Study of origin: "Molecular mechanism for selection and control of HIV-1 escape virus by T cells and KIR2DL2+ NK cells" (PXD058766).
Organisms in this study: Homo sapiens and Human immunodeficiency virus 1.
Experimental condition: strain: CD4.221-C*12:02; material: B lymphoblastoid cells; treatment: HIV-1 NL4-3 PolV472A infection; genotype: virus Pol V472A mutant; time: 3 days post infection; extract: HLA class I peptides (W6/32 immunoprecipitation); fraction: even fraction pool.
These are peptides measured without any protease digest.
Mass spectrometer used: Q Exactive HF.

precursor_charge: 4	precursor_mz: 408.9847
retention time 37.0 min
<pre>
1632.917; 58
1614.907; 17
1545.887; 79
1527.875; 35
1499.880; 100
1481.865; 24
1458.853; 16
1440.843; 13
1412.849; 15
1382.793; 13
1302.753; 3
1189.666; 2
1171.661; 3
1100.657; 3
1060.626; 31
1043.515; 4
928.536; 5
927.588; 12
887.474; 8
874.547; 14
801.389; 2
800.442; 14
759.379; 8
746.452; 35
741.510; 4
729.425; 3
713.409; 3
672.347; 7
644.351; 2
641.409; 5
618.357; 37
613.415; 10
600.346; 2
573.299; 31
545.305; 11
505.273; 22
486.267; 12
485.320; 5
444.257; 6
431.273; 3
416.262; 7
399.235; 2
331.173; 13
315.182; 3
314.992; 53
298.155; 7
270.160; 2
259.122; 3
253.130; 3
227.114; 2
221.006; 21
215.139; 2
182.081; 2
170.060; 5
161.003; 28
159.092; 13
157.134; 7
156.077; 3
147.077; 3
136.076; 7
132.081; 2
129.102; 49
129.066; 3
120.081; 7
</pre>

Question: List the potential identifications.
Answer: SSRLEWKKLGRSVS [99%]

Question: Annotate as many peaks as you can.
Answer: a13 at 1499.880, y13 at 1545.887, precursor at 1632.917, y6 at 618.357, b13 at 1527.875, y7 at 746.452, b5 at 573.299, y9 at 1060.626, y5 at 505.273, y12 at 1458.853, y8 at 874.547, b3 at 331.173, imm W at 159.092, y12-H2O at 1440.843, SRLE internal at 486.267, a5 at 545.305, b7 at 887.474, b6 at 759.379, a4 at 416.262, b4 at 444.257, y7-NH3 at 729.425, a2 at 147.077, y10-H2O at 1171.661, WK internal at 315.182, y11 at 1302.753, y10 at 1189.666, RLE internal at 399.235, y6-H2O at 600.346

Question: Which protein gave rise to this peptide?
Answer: Junctional adhesion molecule B (JAM2, P57087, Homo sapiens), residues 58 to 71.